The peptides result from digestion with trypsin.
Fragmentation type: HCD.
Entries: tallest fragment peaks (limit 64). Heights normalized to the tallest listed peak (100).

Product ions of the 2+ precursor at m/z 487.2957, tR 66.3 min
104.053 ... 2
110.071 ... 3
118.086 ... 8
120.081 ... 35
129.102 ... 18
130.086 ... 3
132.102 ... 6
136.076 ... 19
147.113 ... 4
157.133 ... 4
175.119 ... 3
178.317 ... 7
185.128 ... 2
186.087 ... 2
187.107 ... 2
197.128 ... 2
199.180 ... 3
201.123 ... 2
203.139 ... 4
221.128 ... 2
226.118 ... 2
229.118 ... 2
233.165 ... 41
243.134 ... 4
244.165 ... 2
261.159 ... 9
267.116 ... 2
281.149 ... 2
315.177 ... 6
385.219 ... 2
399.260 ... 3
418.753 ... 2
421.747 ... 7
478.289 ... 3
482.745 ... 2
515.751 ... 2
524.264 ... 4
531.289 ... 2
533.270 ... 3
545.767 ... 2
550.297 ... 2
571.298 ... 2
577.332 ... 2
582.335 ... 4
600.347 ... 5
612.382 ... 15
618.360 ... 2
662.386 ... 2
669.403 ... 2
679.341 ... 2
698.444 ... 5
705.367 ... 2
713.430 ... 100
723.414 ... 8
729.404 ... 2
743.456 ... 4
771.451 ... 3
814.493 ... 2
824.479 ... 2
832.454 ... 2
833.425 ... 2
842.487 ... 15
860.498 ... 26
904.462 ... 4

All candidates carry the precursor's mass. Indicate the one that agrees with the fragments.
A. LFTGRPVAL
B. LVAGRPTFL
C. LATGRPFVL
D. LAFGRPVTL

The answer is A.

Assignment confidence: very high
Peaks accounted for: {"y7": 713.430, "a2": 233.165, "imm(F)": 120.081, "y8": 860.498, "b8": 842.487, "y6": 612.382, "b2": 261.159, "b8^2": 421.747, "y1": 132.102, "int TGR": 315.177, "y2": 203.139, "a7": 743.456, "y4": 399.260, "parent-18^2": 478.289, "b7": 771.451, "a8": 814.493, "int PV": 197.128, "y2-18": 185.128, "b8-18": 824.479}